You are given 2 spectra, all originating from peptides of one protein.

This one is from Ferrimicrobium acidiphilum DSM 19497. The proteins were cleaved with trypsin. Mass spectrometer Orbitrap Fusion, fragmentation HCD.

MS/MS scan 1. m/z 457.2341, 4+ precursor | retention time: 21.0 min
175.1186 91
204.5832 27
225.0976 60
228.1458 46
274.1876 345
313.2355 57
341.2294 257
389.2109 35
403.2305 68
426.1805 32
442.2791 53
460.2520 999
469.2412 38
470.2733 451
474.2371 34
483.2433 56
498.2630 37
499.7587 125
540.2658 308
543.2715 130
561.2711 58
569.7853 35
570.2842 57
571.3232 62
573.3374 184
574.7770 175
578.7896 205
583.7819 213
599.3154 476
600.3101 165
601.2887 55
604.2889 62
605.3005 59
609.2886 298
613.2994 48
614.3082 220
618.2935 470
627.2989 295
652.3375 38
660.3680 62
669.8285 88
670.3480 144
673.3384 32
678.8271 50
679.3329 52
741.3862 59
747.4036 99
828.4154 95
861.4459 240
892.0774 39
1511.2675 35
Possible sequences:
* RALEEAASHNSSIGEVR | 99%
Peak assignments: 175.12: y1 | 274.19: y2 | 403.23: y3 | 460.25: y4 | 573.34: y5 | 660.37: y6 | 747.40: y7 | 861.45: y8 | 499.76: y9++ | 543.27: y10++ | 578.79: y11++ | 614.31: y12++ | 678.83: y13++ | 228.15: b2 | 341.23: b3 | 470.27: b4 | 599.32: b5 | 670.35: b6 | 741.39: b7 | 828.42: b8 | 483.24: b9++ | 540.27: b10++ | 583.78: b11++ | 627.30: b12++ | 569.79: y11-H2O++ | 605.30: y12-H2O++ | 669.83: y13-H2O++ | 652.34: b6-H2O | 474.24: b9-H2O++ | 574.78: b11-H2O++ | 618.29: b12-H2O++ | 313.24: a3 | 442.28: a4 | 571.32: a5 | 225.10: internal SH | 679.33: y13++ isotope

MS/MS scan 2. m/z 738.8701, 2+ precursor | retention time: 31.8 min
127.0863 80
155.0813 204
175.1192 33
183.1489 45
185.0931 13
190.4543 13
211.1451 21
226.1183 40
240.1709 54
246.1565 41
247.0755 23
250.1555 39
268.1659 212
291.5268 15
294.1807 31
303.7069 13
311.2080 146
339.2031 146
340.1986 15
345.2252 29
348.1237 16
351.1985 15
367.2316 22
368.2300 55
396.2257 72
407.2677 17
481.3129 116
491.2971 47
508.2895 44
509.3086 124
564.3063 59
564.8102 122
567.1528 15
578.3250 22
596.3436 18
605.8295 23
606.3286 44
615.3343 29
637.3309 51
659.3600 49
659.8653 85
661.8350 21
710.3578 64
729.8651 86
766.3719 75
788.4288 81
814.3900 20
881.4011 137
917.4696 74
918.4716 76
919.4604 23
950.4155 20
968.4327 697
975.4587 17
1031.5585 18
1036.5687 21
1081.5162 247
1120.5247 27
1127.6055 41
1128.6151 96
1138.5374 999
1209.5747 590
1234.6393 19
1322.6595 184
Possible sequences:
* GPLAGLSDEEYVAR | 99%
Peak assignments: 175.12: y1 | 246.16: y2 | 345.23: y3 | 508.29: y4 | 637.33: y5 | 766.37: y6 | 881.40: y7 | 968.43: y8 | 1081.52: y9 | 1138.54: y10 | 1209.57: y11 | 1322.66: y12 | 661.84: y12++ | 710.36: y13++ | 155.08: b2 | 268.17: b3 | 339.20: b4 | 396.23: b5 | 509.31: b6 | 596.34: b7 | 950.42: y8-H2O | 1120.52: y10-H2O | 250.16: b3-H2O | 491.30: b6-H2O | 578.33: b7-H2O | 127.09: a2 | 240.17: a3 | 311.21: a4 | 368.23: a5 | 481.31: a6 | 729.87: p-H2O++ | 183.15: internal PL-CO | 211.15: internal PL
Further peaks fit a co-eluting peptide: MDTPIEGSVDAIAR (2+, m/z 737.86): 247.08: b2 | 348.12: b3 | 788.43: y8 | 917.47: y9 | 1127.61: y11

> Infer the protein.
alanine--glyoxylate transaminase (davT2, A0A0D8FY66).

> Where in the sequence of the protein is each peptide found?
GPLAGLSDEEYVAR (173-186), RALEEAASHNSSIGEVR (336-352).

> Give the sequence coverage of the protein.
The peptides include 31 of the 428 residues of the protein (7%).